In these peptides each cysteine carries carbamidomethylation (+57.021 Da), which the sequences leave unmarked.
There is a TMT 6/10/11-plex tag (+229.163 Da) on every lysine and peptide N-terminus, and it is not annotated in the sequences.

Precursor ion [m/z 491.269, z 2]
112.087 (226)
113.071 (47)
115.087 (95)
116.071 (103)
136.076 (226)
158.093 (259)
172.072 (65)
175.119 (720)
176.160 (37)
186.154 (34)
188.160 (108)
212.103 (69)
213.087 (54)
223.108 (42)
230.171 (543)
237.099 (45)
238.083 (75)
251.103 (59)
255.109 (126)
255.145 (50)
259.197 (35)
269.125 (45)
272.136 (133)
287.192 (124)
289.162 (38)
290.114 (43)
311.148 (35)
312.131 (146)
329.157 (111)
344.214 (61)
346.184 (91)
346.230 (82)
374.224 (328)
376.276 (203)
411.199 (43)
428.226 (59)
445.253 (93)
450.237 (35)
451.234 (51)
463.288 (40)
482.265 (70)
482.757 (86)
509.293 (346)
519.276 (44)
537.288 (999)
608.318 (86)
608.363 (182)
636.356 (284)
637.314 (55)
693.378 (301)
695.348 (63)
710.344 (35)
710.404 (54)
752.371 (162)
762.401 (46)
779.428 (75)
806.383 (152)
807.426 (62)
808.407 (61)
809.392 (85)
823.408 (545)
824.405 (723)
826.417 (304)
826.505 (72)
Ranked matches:
#1 GSYVGNR 0.99
Mods: only the fixed ones
Calculated mass: 980.5242 Da
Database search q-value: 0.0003
Observed mass: 980.523 Da
Residues the ladder does not order: none
Ions assigned: imm(R-NH3) 112.087 | imm(Y) 136.076 | y1-NH3 158.093 | internal GN 172.072 | y1 175.119 | internal SY-CO 223.108 | whole tag 230.171 | internal SY 251.103 | a1 259.197 | y2-NH3 272.136 | b1 287.192 | y2 289.162 | y3-NH3 329.157 | y3 346.184 | a2 346.230 | b2 374.224 | y4-NH3 428.226 | y4 445.253 | p-H2O^2+ 482.265 | p-NH3^2+ 482.757 | a3 509.293 | b3-H2O 519.276 | b3 537.288 | y5 608.318 | a4 608.363 | b4 636.356 | b5 693.378 | y6 695.348 | a6 779.428 | b6 807.426

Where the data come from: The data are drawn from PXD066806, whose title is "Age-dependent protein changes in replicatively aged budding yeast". The sample was obtained from Saccharomyces cerevisiae. Recorded for this sample: strain: BY4743 (diploid); material: isolated nuclei. Peptides were generated by digestion with trypsin. The instrument was Q Exactive.